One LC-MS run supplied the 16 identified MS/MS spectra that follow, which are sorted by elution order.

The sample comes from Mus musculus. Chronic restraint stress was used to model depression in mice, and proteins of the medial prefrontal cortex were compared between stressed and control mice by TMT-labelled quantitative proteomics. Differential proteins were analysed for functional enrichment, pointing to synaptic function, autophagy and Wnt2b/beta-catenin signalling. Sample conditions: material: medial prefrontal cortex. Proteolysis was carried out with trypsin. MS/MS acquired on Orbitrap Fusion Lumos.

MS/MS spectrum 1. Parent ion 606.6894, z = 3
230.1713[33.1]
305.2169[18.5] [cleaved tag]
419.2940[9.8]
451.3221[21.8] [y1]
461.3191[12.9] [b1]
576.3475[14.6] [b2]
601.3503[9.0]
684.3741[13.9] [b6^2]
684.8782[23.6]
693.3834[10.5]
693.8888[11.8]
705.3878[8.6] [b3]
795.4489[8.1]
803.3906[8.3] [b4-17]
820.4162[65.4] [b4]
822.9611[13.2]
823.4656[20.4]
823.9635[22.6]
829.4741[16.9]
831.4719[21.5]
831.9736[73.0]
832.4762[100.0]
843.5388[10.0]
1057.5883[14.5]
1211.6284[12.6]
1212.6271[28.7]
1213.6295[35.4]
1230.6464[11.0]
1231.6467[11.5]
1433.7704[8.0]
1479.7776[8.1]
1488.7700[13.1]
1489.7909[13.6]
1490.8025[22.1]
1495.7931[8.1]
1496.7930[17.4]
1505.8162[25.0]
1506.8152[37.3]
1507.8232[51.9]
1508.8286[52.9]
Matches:
  [TMTpro]-RDEDK[TMTpro]DK[TMTpro] (prob. 0.95)
Precursor mass error: -0.1 ppm; Explained intensity: 18%; Organism: Mus musculus

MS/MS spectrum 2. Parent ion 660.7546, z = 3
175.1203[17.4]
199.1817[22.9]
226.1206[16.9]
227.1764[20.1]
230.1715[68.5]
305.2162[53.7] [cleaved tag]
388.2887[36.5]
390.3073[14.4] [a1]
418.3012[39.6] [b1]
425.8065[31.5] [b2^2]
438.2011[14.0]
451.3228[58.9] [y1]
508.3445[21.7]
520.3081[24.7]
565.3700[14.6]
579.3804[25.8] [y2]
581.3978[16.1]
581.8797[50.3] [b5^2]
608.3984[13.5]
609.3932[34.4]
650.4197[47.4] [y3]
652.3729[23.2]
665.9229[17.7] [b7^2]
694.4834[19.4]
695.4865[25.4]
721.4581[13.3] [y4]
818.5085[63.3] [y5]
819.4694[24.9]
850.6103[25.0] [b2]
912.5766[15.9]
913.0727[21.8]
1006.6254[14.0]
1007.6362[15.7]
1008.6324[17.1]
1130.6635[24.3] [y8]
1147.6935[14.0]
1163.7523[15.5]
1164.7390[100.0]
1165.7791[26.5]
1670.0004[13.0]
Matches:
  [TMTpro]-LK[TMTpro]PTNPAAQK[TMTpro] (prob. 0.99)
Precursor mass error: +3.6 ppm; Explained intensity: 41%; Organism: Mus musculus

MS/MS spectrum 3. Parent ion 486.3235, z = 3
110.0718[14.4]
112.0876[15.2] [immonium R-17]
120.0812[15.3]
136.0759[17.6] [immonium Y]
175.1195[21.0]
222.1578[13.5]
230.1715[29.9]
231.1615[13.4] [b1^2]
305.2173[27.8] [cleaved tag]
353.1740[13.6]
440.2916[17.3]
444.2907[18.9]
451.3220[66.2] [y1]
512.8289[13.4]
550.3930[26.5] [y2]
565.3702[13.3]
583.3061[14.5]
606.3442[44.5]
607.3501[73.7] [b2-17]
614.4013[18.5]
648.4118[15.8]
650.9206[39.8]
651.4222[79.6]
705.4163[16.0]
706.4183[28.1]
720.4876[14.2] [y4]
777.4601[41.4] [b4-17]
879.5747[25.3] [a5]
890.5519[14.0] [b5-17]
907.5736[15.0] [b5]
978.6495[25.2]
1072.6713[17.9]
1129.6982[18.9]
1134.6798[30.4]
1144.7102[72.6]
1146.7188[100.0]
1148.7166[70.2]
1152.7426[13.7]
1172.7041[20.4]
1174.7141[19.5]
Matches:
  [TMTpro]-RYIGIVK[TMTpro] (prob. 0.99)
Precursor mass error: +4.4 ppm; Explained intensity: 30%; Organism: Mus musculus

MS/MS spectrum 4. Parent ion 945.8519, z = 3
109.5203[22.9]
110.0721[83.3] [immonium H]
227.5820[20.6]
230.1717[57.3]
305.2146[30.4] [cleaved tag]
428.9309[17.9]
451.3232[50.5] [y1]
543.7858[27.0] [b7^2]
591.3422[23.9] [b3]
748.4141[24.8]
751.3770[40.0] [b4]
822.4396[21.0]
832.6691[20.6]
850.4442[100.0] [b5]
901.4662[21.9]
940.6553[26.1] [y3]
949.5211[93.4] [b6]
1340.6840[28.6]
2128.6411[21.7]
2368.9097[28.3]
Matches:
  [TMTpro]-GQTC[Carbamidomethyl]VVHYTGMLEDGK[TMTpro]K[TMTpro] (prob. 0.90)
Precursor mass error: +3.5 ppm; Explained intensity: 62%; Organism: Mus musculus

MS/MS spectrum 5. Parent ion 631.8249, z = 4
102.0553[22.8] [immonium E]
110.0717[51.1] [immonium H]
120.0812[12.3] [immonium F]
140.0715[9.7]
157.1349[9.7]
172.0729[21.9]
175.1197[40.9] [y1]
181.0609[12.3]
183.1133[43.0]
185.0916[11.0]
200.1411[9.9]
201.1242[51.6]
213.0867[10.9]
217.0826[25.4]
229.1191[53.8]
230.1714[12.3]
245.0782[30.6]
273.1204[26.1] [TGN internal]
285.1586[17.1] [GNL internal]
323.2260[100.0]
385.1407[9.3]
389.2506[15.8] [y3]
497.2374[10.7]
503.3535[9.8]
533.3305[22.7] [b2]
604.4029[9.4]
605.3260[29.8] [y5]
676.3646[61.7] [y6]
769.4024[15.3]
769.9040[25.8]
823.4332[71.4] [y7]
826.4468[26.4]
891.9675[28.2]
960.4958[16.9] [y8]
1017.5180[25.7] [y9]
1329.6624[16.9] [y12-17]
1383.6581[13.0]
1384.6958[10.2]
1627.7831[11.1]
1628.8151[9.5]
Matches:
  [TMTpro]-LDETGNLMISEGHFASETIR (prob. 0.90)
Precursor mass error: +4.2 ppm; Explained intensity: 43%; Organism: Mus musculus

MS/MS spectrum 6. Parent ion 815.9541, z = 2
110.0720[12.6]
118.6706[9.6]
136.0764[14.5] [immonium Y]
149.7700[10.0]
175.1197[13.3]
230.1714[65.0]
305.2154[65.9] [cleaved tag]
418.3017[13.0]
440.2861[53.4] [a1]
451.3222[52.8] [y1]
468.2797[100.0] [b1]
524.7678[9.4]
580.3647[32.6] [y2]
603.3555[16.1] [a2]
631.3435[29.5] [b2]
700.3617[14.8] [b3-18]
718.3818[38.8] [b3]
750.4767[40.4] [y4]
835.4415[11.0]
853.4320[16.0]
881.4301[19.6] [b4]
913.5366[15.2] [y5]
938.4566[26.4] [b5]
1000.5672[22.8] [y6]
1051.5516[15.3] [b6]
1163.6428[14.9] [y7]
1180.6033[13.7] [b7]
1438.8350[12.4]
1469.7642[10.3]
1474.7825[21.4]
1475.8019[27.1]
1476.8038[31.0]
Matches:
  [TMTpro]-YYSYGLEK[TMTpro] (prob. 0.99)
Precursor mass error: +2.3 ppm; Explained intensity: 69%; Organism: Mus musculus

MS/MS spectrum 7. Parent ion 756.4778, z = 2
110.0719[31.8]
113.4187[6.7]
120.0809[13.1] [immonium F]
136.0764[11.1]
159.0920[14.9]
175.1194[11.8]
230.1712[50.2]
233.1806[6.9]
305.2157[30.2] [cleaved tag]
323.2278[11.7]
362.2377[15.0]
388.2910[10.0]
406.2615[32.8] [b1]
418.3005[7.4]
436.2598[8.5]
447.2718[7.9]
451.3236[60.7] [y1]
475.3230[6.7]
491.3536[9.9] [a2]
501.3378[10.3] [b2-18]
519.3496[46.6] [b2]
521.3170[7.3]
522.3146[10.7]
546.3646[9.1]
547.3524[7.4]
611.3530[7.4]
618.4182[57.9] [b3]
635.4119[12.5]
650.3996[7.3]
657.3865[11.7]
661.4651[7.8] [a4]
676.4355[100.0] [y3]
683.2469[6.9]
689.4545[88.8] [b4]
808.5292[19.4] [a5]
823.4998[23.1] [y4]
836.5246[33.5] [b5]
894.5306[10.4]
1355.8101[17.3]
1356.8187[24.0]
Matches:
  [TMTpro]-TLVAFPQK[TMTpro] (prob. 0.99)
Precursor mass error: +2.8 ppm; Explained intensity: 62%; Organism: Mus musculus

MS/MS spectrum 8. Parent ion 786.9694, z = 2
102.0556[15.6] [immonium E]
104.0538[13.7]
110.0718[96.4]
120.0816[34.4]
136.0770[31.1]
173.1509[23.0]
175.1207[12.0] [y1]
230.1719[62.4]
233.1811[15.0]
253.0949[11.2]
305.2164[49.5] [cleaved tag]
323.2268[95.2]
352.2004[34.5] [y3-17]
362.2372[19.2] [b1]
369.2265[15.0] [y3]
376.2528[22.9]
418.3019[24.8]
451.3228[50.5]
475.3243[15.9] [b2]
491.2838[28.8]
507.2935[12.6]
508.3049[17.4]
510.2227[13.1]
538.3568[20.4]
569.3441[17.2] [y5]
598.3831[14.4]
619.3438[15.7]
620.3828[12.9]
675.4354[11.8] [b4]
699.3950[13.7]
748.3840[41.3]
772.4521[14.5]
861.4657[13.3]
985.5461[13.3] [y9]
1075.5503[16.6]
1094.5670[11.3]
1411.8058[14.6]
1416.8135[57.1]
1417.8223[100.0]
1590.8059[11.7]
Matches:
  [TMTpro]-GIISLSEISPPR (prob. 0.90)
Precursor mass error: +2.2 ppm; Explained intensity: 18%; Organism: Mus musculus

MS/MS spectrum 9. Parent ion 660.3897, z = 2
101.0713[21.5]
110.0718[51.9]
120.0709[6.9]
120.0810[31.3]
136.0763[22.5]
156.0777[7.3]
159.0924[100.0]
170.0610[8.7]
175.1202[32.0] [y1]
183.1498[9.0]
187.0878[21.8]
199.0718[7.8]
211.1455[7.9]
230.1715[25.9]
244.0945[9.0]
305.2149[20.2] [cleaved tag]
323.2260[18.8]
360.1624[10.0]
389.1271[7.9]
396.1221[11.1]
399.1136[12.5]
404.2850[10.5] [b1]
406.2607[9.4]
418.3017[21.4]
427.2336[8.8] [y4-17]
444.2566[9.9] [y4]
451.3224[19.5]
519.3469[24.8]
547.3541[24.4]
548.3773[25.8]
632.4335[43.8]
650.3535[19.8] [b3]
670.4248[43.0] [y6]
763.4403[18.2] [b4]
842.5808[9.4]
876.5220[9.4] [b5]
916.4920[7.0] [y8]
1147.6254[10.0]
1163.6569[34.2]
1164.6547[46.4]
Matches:
  [TMTpro]-VMDLLPTAR (prob. 0.98)
Precursor mass error: +3.4 ppm; Explained intensity: 21%; Organism: Mus musculus

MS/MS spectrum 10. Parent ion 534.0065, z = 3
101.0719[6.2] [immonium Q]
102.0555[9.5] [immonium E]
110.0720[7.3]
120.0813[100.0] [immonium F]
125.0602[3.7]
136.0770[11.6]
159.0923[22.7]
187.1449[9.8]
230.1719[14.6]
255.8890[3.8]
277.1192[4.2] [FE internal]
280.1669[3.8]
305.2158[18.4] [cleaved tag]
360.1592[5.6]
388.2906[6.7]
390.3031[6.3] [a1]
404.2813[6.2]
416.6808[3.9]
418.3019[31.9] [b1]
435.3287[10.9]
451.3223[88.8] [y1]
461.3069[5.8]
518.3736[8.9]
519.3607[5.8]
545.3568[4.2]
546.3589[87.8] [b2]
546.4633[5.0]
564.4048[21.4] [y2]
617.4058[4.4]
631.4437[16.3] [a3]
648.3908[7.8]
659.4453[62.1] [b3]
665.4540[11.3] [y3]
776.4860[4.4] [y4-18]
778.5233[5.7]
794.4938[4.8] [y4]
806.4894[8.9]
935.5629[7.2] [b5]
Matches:
  [TMTpro]-LQLFETLK[TMTpro] (prob. 0.99)
Precursor mass error: +5.2 ppm; Explained intensity: 74%; Organism: Mus musculus

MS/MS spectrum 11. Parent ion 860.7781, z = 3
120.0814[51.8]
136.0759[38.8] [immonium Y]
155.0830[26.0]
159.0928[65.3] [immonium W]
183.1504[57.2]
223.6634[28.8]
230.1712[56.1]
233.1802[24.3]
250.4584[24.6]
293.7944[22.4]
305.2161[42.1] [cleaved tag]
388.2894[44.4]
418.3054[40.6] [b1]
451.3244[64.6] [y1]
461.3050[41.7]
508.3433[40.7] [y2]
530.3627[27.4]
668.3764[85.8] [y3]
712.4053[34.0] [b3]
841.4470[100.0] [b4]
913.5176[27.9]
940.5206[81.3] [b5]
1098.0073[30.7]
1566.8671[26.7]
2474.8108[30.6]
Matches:
  [TMTpro]-LMYEVVDNSSNWAVC[Carbamidomethyl]GK[TMTpro] (prob. 0.90)
Precursor mass error: +4.5 ppm; Explained intensity: 53%; Organism: Mus musculus

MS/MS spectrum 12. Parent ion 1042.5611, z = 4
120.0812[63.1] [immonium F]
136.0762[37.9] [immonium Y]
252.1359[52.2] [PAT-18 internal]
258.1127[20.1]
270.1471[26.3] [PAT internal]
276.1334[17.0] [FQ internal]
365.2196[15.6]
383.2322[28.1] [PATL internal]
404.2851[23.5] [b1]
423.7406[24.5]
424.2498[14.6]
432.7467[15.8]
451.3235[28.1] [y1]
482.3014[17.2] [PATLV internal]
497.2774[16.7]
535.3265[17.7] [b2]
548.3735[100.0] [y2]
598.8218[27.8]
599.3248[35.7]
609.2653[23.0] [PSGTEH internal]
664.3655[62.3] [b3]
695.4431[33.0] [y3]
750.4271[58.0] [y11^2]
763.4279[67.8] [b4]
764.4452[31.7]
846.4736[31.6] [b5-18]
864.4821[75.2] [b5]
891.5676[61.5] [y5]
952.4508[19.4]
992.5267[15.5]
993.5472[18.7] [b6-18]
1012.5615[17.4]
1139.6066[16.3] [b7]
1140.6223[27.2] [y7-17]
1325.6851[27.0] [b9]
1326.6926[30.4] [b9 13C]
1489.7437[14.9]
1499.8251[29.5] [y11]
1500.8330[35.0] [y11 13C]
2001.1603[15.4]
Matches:
  [TMTpro]-VMEVTFQGEYPATLVSQGAEIIPSGTEHPVFPK[TMTpro] (prob. 0.90)
Precursor mass error: +6.2 ppm; Explained intensity: 78%; Organism: Mus musculus

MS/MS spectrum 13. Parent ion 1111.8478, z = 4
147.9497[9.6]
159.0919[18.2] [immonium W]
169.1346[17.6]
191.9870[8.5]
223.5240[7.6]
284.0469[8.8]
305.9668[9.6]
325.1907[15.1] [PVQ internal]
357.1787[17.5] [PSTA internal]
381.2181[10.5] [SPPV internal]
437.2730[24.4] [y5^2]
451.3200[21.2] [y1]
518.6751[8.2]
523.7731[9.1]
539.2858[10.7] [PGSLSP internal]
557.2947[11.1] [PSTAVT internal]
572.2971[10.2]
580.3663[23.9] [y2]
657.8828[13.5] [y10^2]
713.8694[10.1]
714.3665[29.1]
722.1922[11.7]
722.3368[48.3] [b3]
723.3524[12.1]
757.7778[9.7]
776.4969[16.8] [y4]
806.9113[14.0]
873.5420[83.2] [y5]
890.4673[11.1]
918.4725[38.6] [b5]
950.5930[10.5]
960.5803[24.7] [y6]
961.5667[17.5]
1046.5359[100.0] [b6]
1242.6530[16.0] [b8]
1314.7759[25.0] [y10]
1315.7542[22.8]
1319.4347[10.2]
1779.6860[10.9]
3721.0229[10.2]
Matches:
  [TMTpro]-QC[Carbamidomethyl]EPVQPVTTWEIASLPSTAVTSETLPGSLSPPVEK[TMTpro] (prob. 0.90)
Precursor mass error: +5.4 ppm; Explained intensity: 66%; Organism: Mus musculus

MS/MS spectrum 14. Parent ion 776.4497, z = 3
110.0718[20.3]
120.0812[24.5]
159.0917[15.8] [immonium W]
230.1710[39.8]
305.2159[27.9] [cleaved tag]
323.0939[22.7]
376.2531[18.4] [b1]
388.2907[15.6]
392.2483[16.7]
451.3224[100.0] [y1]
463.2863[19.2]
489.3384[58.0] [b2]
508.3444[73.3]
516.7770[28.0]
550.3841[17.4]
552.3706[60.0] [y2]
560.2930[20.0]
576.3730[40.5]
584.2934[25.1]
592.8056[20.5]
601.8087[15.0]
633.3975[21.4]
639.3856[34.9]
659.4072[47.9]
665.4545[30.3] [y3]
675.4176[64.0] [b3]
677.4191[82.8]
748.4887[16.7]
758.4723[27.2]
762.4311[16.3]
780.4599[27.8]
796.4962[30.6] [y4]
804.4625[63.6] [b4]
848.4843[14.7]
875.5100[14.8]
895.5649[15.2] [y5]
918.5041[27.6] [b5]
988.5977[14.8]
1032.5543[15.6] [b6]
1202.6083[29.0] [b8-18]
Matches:
  [TMTpro]-ALWENNSTIVVMLTK[TMTpro] (prob. 0.99)
Precursor mass error: +2.4 ppm; Explained intensity: 44%; Organism: Mus musculus

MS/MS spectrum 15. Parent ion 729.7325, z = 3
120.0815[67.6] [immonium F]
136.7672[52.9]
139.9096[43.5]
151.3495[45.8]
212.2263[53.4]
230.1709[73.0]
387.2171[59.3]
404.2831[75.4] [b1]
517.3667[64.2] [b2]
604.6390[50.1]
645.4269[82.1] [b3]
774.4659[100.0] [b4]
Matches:
  [TMTpro]-VLQELEDFVDDK[TMTpro]E (prob. 0.90)
Precursor mass error: +7.0 ppm; Explained intensity: 51%; Organism: Mus musculus

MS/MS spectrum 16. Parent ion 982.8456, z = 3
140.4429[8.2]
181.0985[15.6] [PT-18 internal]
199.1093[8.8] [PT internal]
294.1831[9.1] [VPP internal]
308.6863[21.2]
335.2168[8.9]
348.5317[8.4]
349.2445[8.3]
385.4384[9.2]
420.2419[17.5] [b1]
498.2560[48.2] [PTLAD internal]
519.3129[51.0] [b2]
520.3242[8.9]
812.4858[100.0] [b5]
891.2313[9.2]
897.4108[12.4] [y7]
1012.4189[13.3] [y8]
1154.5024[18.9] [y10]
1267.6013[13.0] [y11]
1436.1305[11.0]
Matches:
  [TMTpro]-DVPPVPTLADIAWIAADEEETYAR (prob. 0.90)
Precursor mass error: +5.7 ppm; Explained intensity: 77%; Organism: Mus musculus